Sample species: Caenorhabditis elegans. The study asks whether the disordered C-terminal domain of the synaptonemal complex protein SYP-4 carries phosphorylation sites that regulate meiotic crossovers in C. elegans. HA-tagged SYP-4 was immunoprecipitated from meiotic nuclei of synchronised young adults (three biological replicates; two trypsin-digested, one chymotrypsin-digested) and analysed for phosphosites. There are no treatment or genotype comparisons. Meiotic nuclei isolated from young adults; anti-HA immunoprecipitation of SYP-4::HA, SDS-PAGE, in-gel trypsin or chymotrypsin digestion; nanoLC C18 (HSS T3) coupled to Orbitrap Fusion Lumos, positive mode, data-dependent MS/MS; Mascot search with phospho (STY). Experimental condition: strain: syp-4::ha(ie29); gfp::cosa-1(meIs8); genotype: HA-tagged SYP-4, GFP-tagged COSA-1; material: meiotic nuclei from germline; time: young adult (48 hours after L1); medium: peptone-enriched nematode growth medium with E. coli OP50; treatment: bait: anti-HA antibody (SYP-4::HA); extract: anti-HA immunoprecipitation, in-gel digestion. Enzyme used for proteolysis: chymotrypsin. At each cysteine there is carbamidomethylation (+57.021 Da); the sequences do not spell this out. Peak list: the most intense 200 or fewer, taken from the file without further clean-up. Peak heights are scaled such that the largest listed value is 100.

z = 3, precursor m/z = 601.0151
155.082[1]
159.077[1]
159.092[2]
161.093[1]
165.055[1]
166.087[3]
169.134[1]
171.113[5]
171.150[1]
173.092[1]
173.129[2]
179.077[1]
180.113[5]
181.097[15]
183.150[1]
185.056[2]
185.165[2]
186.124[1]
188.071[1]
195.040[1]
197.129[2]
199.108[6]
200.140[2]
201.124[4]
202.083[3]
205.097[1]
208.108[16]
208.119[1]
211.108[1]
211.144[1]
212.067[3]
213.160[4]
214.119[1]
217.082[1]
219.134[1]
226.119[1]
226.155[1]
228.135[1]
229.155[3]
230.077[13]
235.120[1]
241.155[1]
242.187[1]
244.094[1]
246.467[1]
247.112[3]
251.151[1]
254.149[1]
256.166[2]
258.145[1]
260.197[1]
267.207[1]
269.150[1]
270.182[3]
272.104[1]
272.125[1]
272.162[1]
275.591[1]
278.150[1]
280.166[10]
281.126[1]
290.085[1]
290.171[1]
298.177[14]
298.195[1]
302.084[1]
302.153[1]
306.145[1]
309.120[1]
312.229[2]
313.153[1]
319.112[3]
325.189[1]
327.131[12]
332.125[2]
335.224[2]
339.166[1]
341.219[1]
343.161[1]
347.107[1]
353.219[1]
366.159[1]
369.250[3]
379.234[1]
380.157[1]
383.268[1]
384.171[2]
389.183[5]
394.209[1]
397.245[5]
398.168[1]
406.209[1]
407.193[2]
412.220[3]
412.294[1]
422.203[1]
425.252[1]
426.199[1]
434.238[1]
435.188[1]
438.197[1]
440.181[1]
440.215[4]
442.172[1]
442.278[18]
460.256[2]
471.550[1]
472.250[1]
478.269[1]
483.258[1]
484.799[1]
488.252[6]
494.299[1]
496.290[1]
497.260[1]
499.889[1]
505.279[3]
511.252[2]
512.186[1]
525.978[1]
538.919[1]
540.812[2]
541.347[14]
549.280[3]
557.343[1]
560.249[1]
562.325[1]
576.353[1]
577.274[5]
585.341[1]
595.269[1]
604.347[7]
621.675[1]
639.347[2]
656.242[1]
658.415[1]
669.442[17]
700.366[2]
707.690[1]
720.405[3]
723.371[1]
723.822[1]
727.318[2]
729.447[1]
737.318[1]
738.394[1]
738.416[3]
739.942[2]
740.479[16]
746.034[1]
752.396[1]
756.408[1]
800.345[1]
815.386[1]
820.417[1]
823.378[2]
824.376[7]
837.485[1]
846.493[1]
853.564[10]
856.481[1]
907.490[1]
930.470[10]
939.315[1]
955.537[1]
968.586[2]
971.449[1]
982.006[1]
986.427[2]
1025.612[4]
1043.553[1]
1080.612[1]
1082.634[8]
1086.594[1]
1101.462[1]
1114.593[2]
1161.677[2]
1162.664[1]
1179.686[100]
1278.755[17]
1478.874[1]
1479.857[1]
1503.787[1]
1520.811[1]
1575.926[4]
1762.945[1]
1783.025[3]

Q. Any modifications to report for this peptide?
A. No modification to report.

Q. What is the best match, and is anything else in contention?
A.
1. QPPTVVPGGDLAKVPRAV, 99%

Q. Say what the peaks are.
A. 155.08 int(PG), 169.13 int(VP-CO), 171.11 y2-H2O, 173.13 int(TV-CO), 181.10 int(PT-H2O), 197.13 int(VP), 199.11 int(PT), 200.14 int(AK), 201.12 int(TV), 208.11 b2-H2O, 226.12 b2, 230.08 int(GGD), 254.15 int(VPG), 280.17 int(PTV-H2O), 298.18 int(PTV), 306.15 b3-NH3, 327.13 int(PGGD), 335.22 y6²⁺, 343.16 int(GGDL), 353.22 int(VVPG), 397.25 int(PTVV), 406.21 b4-H2O, 407.19 b4-NH3, 412.29 int(LAKV), 425.25 y4-NH3, 440.22 int(PGGDL), 442.28 y4, 484.80 y9²⁺, 494.30 int(PPTVV), 505.28 b5-H2O, 511.25 int(PGGDLA), 525.98 y16³⁺, 541.35 y5, 604.35 b6-H2O, 669.44 y6, 720.41 b15-NH3²⁺, 739.94 y15²⁺, 740.48 y7, 853.56 y8, 930.47 b10-H2O, 968.59 y9, 1025.61 y10, 1043.55 b11-H2O, 1082.63 y11, 1114.59 b12-H2O, 1161.68 y12-H2O, 1162.66 y12-NH3, 1179.69 y12, 1278.76 y13, 1478.87 y15, 1575.93 y16